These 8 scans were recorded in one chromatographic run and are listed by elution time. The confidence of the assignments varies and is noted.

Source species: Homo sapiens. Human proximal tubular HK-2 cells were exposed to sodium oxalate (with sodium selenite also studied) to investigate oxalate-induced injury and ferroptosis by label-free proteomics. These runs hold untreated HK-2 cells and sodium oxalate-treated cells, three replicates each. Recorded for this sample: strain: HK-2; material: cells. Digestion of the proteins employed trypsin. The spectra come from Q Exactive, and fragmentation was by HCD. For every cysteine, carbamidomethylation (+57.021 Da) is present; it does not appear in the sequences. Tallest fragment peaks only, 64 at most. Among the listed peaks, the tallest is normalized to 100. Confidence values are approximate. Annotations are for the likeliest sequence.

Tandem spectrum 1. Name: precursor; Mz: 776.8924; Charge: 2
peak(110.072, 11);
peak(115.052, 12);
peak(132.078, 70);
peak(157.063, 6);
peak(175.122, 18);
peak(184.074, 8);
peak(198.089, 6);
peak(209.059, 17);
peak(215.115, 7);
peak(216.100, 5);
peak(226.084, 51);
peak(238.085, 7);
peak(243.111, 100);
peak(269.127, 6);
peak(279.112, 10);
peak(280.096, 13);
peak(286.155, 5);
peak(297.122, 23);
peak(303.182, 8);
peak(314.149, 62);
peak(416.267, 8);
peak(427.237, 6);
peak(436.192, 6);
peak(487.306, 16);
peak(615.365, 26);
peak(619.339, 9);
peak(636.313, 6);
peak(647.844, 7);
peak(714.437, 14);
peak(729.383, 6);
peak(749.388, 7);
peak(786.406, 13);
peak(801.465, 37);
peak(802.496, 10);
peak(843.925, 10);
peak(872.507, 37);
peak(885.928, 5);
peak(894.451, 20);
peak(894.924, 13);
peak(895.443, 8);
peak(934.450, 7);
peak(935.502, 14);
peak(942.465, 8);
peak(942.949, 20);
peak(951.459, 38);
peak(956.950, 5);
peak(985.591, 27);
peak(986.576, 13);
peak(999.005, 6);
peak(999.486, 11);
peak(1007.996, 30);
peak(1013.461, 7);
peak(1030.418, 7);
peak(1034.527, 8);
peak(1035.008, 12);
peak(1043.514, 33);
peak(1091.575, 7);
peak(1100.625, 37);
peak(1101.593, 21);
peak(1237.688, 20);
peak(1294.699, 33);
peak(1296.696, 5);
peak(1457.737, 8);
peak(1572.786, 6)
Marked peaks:
436.192 y3 +CEK
636.313 y5 +SL
749.388 y6 +L
935.502 y8 +SV
1091.575 y10 +GV
Hits:
1. EASSSGVSVLSLCEK [low, 55%]
Measured neutral mass: 1551.770 Da

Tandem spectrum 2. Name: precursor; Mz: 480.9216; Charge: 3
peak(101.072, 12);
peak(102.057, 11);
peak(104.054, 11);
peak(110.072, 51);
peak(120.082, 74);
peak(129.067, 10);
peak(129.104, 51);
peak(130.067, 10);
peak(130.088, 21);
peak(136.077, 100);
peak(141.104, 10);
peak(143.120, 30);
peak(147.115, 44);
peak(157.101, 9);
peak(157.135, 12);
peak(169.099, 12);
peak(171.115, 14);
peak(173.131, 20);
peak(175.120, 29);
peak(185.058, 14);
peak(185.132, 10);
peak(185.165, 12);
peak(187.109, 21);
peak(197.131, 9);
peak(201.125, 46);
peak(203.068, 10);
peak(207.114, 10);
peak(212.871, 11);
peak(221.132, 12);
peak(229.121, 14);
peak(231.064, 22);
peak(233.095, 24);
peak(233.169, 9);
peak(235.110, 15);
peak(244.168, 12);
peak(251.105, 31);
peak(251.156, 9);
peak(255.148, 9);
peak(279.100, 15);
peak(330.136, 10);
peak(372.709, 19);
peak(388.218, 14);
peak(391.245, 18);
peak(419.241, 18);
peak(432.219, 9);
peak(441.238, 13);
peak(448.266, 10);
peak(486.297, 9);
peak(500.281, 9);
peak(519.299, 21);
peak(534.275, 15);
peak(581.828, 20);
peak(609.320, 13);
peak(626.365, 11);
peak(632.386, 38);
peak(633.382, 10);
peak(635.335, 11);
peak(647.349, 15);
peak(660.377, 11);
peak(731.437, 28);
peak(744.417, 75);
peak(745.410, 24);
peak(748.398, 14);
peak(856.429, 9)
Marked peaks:
175.120 y1 +R
500.281 y4 +EVP
647.349 y5 +F
744.417 y6 +P
372.709 y6++
441.238 y7++ +H
581.828 y10++ +PAL
388.218 y10+++
279.100 b2 +YD
255.148 y2-NH3
251.105 a2
419.241 PALH internal
102.057 immonium E
110.072 immonium H
120.082 immonium F
136.077 immonium Y
Hits:
1. YDPALHPFEVPR [very high, 99%]
Calculated mass: 1439.7197 Da
Protein: DDB1- and CUL4-associated factor 13 (DCAF13, Q9NV06)
Position in protein: 28-39
Measured neutral mass: 1439.743 Da
Cleavage: one end was not made by the enzyme

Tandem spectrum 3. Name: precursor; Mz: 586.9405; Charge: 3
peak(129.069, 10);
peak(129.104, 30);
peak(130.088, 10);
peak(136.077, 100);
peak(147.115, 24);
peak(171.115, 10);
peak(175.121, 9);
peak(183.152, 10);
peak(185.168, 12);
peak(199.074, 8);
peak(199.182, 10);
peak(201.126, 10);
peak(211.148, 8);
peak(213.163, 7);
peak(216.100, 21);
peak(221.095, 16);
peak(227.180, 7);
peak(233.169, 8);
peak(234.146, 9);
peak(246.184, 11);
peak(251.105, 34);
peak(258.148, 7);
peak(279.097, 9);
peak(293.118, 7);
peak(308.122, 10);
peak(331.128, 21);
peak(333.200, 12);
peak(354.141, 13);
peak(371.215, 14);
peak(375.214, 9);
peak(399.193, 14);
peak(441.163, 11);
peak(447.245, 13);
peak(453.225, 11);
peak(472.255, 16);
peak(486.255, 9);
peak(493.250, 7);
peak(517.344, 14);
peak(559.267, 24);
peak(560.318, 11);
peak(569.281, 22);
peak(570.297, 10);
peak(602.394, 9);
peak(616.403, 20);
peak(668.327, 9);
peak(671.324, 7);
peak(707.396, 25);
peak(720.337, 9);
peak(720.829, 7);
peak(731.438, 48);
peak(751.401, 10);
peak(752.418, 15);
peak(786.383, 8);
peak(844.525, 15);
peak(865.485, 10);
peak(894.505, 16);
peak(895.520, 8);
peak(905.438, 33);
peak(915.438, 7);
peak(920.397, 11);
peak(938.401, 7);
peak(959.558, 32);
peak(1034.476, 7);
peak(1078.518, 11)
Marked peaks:
175.121 y1 +R
671.324 y5
905.438 y7 +PH
453.225 y7++
1034.476 y8 +E
720.337 y12++
221.095 b2 +YG
136.077 immonium Y
Hits:
1. YGVGGQYEPHFDFSR [moderate, 75%]
Measured neutral mass: 1757.800 Da

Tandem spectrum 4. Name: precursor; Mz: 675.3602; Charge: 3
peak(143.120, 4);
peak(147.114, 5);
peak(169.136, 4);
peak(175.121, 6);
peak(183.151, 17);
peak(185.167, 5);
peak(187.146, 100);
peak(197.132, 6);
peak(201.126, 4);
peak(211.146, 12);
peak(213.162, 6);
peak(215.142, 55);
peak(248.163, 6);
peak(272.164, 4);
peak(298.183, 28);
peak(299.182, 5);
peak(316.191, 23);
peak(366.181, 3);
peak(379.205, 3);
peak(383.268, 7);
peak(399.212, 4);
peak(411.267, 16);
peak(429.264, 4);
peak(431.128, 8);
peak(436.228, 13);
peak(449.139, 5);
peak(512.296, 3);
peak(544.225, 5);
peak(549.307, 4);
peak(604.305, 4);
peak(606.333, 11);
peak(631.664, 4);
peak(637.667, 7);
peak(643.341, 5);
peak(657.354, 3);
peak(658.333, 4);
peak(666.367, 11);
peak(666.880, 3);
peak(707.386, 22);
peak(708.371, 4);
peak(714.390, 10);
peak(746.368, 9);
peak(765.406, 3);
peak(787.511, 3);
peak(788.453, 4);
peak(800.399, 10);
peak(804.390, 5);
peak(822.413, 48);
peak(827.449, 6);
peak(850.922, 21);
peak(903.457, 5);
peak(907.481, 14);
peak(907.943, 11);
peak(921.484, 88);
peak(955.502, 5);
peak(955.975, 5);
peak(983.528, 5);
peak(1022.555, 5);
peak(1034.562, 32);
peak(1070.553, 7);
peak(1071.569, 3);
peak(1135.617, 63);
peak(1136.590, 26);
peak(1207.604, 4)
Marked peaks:
175.121 y1 +R
399.212 y3 +SH
512.296 y4 +L
643.341 y5 +M
827.449 y7 +IA
955.502 y8 +Q
1070.553 y9 +D
1207.604 y10 +H
604.305 y10++
800.399 y14++
850.922 y15++ +T
955.975 y17++ +PL
211.146 b2 +LP
183.151 a2
Hits:
1. LPLTGSTFHDQIAMLSHR [high, 90%]
Calculated mass: 2023.0309 Da
Protein: Double-stranded RNA-specific adenosine deaminase (ADAR, P55265)
Position in protein: 833-850
Measured neutral mass: 2023.059 Da
Cleavage: one end was not made by the enzyme

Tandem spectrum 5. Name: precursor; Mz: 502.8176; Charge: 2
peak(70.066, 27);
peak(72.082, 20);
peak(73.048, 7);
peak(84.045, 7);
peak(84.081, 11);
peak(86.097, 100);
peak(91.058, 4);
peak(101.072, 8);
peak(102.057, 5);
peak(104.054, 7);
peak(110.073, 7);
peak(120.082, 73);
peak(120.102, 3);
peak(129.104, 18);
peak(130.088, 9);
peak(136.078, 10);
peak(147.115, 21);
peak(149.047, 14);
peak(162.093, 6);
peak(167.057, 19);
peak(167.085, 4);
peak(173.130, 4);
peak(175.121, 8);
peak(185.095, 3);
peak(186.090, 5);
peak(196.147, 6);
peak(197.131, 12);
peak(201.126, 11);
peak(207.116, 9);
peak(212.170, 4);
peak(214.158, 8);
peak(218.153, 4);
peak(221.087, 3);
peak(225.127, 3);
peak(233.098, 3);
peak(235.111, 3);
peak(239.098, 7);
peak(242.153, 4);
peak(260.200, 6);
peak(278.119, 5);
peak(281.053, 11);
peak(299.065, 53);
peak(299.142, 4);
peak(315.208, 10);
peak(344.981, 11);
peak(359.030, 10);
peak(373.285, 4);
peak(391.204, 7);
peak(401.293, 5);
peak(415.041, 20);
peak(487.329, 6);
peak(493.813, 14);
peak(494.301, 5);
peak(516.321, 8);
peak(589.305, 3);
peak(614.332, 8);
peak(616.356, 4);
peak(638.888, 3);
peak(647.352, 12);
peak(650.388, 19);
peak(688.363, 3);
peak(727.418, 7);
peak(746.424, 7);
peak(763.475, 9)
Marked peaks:
147.115 y1 +K
260.200 y2 +L
373.285 y3 +L
487.329 y4 +N
650.388 y5 +Y
763.475 y6 +I
242.153 b2 +QL
129.104 y1-H2O
130.088 y1-NH3
225.127 b2-NH3
614.332 b5-H2O
727.418 b6-H2O
101.072 a1
214.158 a2
493.813 prec-H2O++
494.301 prec-NH3++
391.204 IYN internal
84.045 immonium Q-NH3
84.081 immonium K-NH3
86.097 immonium L/I
136.078 immonium Y
Hits:
1. QLIYNLLK [very high, 99%]
Calculated mass: 1003.6066 Da
Protein: L-lactate dehydrogenase A chain (LDHA, P00338)
Position in protein: 7-14
Measured neutral mass: 1003.621 Da
Cleavage: one end was not made by the enzyme

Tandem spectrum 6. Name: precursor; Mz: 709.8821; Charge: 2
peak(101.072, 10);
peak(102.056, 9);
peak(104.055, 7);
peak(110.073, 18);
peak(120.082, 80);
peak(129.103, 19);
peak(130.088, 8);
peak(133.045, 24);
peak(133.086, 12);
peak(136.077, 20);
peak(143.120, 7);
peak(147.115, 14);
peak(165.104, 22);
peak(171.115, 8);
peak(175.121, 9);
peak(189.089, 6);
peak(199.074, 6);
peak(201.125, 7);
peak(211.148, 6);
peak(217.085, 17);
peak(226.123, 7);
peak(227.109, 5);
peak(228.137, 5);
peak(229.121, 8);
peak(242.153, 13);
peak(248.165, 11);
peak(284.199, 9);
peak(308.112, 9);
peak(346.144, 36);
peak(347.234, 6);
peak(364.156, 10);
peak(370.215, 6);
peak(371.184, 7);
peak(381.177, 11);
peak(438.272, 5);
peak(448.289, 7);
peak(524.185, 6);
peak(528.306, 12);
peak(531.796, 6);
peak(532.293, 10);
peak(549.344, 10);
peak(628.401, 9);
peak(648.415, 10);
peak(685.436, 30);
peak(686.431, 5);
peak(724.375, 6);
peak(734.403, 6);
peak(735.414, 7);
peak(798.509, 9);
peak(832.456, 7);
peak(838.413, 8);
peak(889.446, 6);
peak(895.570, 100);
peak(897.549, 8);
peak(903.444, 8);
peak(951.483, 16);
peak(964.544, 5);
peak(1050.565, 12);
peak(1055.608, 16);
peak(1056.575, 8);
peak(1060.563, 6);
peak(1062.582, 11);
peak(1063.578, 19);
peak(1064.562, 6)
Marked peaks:
147.115 y1 +K
248.165 y2 +T
347.234 y3 +V
628.401 y6 +PAL
685.436 y7 +G
798.509 y8 +L
895.570 y9 +P
448.289 y9++
1055.608 y10 +C
528.306 y10++
217.085 b2 +DT
364.156 b3 +F
524.185 b4 +C
129.103 y1-H2O
130.088 y1-NH3
199.074 b2-H2O
346.144 b3-H2O
189.089 a2
143.120 LG-CO internal
171.115 LG internal
201.125 VT internal
211.148 PL internal
226.123 GPA internal
284.199 ALV internal
308.112 FC internal
549.344 PLGPAL internal
120.082 immonium F
133.045 immonium C(cam)
Hits:
1. DTFCPLGPALVTK [very high, 99%]
Calculated mass: 1417.7275 Da
Measured neutral mass: 1417.750 Da
Cleavage: one end was not made by the enzyme

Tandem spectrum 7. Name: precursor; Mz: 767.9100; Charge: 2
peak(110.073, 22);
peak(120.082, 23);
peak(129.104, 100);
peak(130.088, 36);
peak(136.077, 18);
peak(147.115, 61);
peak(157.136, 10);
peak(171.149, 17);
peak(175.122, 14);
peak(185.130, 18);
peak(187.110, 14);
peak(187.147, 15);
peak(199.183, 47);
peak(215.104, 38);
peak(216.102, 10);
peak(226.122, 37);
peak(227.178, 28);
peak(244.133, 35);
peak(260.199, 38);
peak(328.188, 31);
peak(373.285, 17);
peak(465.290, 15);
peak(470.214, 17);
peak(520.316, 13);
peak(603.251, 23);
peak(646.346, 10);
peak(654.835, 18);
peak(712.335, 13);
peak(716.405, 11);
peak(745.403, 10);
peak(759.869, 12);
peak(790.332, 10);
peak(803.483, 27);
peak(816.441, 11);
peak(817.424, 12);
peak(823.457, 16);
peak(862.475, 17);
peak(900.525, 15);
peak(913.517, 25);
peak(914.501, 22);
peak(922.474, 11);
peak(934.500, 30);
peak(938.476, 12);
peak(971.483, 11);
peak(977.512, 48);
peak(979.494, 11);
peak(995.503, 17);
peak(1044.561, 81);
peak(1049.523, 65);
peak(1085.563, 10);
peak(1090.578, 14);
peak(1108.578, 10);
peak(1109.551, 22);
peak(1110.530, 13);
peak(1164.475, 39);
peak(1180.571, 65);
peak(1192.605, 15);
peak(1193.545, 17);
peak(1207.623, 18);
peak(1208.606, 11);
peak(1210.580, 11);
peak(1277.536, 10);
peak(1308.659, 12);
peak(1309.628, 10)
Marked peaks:
175.122 y1 +R
646.346 y6
816.441 y8 +AV
1044.561 y10 +PM
1207.623 y11 +Y
215.104 b2 +DV
328.188 b3 +I
187.110 a2
136.077 immonium Y
Hits:
1. DVIYPMAVVATAER [low, 60%]
Measured neutral mass: 1533.805 Da

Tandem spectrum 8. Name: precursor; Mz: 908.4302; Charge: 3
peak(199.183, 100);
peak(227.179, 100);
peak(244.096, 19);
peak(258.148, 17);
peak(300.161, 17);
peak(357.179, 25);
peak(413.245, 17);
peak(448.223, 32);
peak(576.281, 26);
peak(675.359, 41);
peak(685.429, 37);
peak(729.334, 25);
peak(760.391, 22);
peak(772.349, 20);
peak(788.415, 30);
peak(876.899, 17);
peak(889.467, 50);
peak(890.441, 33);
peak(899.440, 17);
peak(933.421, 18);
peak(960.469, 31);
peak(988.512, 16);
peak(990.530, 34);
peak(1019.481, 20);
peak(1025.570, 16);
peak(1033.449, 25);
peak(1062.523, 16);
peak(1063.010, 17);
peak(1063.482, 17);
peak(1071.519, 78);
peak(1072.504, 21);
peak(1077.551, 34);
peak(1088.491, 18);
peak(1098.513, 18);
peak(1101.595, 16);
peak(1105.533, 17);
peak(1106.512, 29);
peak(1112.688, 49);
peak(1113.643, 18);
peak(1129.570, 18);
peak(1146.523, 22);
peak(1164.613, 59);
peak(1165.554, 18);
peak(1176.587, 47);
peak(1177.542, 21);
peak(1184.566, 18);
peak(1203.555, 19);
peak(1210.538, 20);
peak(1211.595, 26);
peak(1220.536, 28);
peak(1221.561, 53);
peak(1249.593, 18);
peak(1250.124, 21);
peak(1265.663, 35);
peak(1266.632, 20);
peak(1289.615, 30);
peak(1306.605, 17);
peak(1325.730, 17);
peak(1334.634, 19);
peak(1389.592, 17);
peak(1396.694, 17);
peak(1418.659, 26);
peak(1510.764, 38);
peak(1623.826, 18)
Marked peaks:
1019.481 y9
1106.512 y10 +S
1221.561 y11 +D
1334.634 y12 +L
1098.513 y20++
227.179 b2 +LL
772.349 b7
1033.449 b9 +FN
1146.523 b10 +L
1203.555 b11 +G
1389.592 b13 +DA
258.148 y2-NH3
1088.491 y10-H2O
199.183 a2
357.179 LGDA internal
Hits:
1. LLEDGEDFNLGDALDSSN(-nh3)SMQTIQK [very low, 20%]
2. LLEDGEDFNLGDALDSSNSMQ(-nh3)TIQK [very low, 10%]
3. LLEDGEDFNLGDALDSSNSMQTIQ(-nh3)K [very low, 5%]
Measured neutral mass: 2722.269 Da